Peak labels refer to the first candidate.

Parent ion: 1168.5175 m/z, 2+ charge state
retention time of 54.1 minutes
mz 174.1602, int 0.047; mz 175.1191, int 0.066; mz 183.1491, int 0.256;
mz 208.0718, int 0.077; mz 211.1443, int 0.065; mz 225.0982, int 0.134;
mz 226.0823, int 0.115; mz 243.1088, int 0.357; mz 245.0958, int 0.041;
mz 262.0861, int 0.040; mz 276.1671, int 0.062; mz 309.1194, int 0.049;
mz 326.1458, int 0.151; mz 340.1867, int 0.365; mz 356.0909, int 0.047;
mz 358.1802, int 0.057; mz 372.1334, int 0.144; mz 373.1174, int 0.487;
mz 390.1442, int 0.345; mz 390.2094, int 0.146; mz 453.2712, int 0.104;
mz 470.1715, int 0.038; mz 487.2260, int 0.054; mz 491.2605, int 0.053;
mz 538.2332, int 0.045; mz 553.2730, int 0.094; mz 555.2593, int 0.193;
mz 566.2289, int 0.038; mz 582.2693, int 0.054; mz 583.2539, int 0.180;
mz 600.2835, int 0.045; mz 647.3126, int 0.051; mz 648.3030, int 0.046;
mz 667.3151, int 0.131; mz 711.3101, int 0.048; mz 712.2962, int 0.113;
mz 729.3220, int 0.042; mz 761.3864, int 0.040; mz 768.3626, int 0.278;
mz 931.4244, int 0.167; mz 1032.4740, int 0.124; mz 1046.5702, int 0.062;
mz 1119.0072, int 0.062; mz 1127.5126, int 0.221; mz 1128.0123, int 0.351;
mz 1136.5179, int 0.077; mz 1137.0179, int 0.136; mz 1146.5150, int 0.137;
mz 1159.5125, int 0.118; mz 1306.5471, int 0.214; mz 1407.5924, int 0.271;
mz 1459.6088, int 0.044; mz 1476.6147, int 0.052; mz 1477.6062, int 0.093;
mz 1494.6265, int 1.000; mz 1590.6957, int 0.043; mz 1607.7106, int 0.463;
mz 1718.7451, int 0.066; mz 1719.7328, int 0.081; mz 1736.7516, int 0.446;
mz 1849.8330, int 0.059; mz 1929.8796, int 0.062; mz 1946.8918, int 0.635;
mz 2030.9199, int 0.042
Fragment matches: 175.1191 -> y1; 183.1491 -> PI-CO internal; 211.1443 -> PI internal; 225.0982 -> b2-H2O; 226.0823 -> b2-NH3; 243.1088 -> b2; 245.0958 -> M(ox)P internal; 262.0861 -> NM(ox) internal; 276.1671 -> y2; 326.1458 -> b3-CH4SO; 340.1867 -> PIE internal; 358.1802 -> M(ox)PI internal; 372.1334 -> b3-H2O; 373.1174 -> b3-NH3; 390.1442 -> b3; 390.2094 -> y3; 453.2712 -> PIEI internal; 470.1715 -> b4-NH3; 553.2730 -> y4; 582.2693 -> b5-H2O; 583.2539 -> b5-NH3; 600.2835 -> b5; 667.3151 -> y5; 711.3101 -> b6-H2O; 712.2962 -> b6-NH3; 729.3220 -> b6; 768.3626 -> y6; 931.4244 -> y7; 1032.4740 -> y8; 1136.5179 -> parent-CH4SO²⁺; 1137.0179 -> parent-CH4SO²⁺ iso1; 1146.5150 -> y9; 1159.5125 -> parent-H2O²⁺; 1306.5471 -> y10; 1407.5924 -> y11; 1476.6147 -> y12-H2O; 1477.6062 -> y12-NH3; 1494.6265 -> y12; 1590.6957 -> y13-NH3; 1607.7106 -> y13; 1718.7451 -> y14-H2O; 1719.7328 -> y14-NH3; 1736.7516 -> y14; 1849.8330 -> y15; 1929.8796 -> y16-NH3; 1946.8918 -> y16
Possible peptides:
1. QNM(ox)PIEISTC(cam)NTYTNYNTR (secure)
Modifications: oxidation on M3 and carbamidomethylation on C10
Monoisotopic mass: 2335.0209 Da
Mass error: -0.2 ppm
Share of listed intensity explained: 84%
Cleavages seen: 17 of 18
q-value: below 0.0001
Organism: Entamoeba histolytica
Precursor neutral mass: 2335.020 Da
Order taken from the database: Q1-N2

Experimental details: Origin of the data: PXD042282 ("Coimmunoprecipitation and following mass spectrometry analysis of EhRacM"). Sample origin: Entamoeba histolytica HM-1:IMSS. Sample conditions: strain: HM-1:IMSS; material: trophozoites; genotype: empty vector (pEhEx-HA mock); treatment: DSP crosslinking; medium: BIS medium; extract: anti-HA co-immunoprecipitation eluate. The protein sample was treated with trypsin for digestion. The data come from Orbitrap Fusion Lumos.